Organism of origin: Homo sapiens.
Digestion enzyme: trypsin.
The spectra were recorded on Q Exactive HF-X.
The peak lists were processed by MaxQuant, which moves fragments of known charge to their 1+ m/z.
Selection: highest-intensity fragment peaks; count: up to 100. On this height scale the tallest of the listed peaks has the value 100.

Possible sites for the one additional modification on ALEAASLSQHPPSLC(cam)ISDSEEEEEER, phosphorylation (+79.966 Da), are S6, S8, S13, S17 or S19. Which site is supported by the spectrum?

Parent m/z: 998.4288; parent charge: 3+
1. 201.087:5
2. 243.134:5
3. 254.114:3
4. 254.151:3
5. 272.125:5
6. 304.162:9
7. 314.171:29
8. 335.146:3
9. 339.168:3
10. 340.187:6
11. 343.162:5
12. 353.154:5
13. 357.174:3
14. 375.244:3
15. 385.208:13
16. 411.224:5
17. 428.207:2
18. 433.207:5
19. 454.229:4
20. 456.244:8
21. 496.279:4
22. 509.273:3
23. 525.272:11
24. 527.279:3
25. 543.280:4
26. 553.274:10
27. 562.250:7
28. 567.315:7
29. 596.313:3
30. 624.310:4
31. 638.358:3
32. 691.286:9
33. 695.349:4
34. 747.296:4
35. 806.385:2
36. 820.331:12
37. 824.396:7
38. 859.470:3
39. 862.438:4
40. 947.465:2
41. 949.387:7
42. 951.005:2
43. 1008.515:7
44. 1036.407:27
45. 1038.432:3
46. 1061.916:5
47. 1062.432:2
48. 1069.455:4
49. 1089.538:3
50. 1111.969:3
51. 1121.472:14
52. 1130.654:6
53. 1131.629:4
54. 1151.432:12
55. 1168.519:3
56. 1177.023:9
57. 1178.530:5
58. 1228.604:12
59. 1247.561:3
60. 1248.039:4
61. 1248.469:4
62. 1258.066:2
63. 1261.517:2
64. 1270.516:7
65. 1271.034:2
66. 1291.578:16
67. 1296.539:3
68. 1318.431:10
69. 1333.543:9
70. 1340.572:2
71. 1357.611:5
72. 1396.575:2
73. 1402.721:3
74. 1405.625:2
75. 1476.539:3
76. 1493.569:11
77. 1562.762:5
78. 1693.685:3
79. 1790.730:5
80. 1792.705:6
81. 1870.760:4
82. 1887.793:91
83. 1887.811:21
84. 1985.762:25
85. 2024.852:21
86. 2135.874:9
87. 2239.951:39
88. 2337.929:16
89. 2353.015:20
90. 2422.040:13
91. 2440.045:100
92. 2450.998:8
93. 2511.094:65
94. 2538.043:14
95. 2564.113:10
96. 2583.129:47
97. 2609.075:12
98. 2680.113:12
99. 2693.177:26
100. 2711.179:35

y8 at 1036.407 and y9 at 1151.432 can be matched with the modification on S17, but not with it on S19. Supporting ion data: y10 at 1318.431, b14 at 1402.721 and b15 at 1562.762. Fit: S17, not S13. Checked against b10 at 1008.515, y10 at 1318.431 and y16 at 1985.762: S17 fits, no fit for S8. With the modification at S17, the peptide reads ALEAASLSQHPPSLC(cam)IS(ph)DSEEEEEER.

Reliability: 0.98
Assignments: 201.087 -> int EA; 243.134 -> int LE; 254.114 -> int EAA-H2O; 272.125 -> int EAA; 304.162 -> y2; 314.171 -> b3; 335.146 -> int SQH-H2O; 353.154 -> int SQH; 385.208 -> b4; 433.207 -> y3; 456.244 -> b5; 525.272 -> b6-H2O; 543.280 -> b6; 562.250 -> y4; 638.358 -> b7-H2O; 691.286 -> y5; 747.296 -> y12-H3PO4 2+; 820.331 -> y6; 949.387 -> y7; 1008.515 -> b10; 1036.407 -> y8; 1061.916 -> y17 2+; 1151.432 -> y9; 1177.023 -> y20-H3PO4 2+; 1291.578 -> y23-H3PO4 2+; 1296.539 -> y22-NH3 2+; 1318.431 -> y10; 1333.543 -> y11-H3PO4; 1340.572 -> y23 2+; 1396.575 -> y24-NH3 2+; 1402.721 -> b14; 1493.569 -> y12-H3PO4; 1562.762 -> b15; 1693.685 -> y14-H3PO4; 1790.730 -> y15-H3PO4; 1887.793 -> y16-H3PO4; 1985.762 -> y16; 2024.852 -> y17-H3PO4; 2239.951 -> y19-H3PO4; 2337.929 -> y19; 2353.015 -> y20-H3PO4; 2440.045 -> y21-H3PO4; 2450.998 -> y20; 2511.094 -> y22-H3PO4; 2538.043 -> y21; 2609.075 -> y22; 2680.113 -> y23; 2711.179 -> y24-H3PO4